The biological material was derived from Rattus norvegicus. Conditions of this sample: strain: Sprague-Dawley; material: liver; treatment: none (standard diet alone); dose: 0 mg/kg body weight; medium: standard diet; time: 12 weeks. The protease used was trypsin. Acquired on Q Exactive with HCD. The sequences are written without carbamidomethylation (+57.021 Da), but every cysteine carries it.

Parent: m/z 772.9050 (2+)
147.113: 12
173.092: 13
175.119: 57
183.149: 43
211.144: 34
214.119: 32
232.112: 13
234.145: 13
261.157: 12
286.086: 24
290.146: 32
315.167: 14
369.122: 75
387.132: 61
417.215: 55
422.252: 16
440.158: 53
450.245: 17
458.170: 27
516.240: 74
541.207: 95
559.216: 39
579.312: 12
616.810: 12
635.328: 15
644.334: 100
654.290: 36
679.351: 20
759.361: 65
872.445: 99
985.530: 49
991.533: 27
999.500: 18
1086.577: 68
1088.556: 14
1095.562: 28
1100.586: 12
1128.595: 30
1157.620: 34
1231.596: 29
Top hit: VNVHGGAVSLGHPIGM
Estimated confidence: high
Other candidates: nothing close
PTMs: none | Formula: C67H109N21O19S | Error: +1.6 ppm | Explained intensity: 16% | Cleavages seen: 6 of 15 | Protein: Acetyl-CoA acetyltransferase, mitochondrial (Acat1, P17764) | Precursor neutral mass: 1543.795 Da | Order not shown by the fragments: V1-N2, G5-A7, V8-G11, P13-M16
Peaks accounted for:
147.113: 12 <unassigned>
173.092: 13 <unassigned>
175.119: 57 <unassigned>
183.149: 43 <unassigned>
211.144: 34 <unassigned>
214.119: 32 <b2>
232.112: 13 <unassigned>
234.145: 13 <unassigned>
261.157: 12 <unassigned>
286.086: 24 <unassigned>
290.146: 32 <unassigned>
315.167: 14 <unassigned>
369.122: 75 <unassigned>
387.132: 61 <unassigned>
417.215: 55 <y4>
422.252: 16 <a4>
440.158: 53 <unassigned>
450.245: 17 <b4>
458.170: 27 <unassigned>
516.240: 74 <unassigned>
541.207: 95 <unassigned>
559.216: 39 <unassigned>
579.312: 12 <unassigned>
616.810: 12 <y13++>
635.328: 15 <b7>
644.334: 100 <unassigned>
654.290: 36 <unassigned>
679.351: 20 <unassigned>
759.361: 65 <unassigned>
872.445: 99 <unassigned>
985.530: 49 <unassigned>
991.533: 27 <b11>
999.500: 18 <unassigned>
1086.577: 68 <unassigned>
1088.556: 14 <unassigned>
1095.562: 28 <y12>
1100.586: 12 <unassigned>
1128.595: 30 <b12>
1157.620: 34 <unassigned>
1231.596: 29 <unassigned>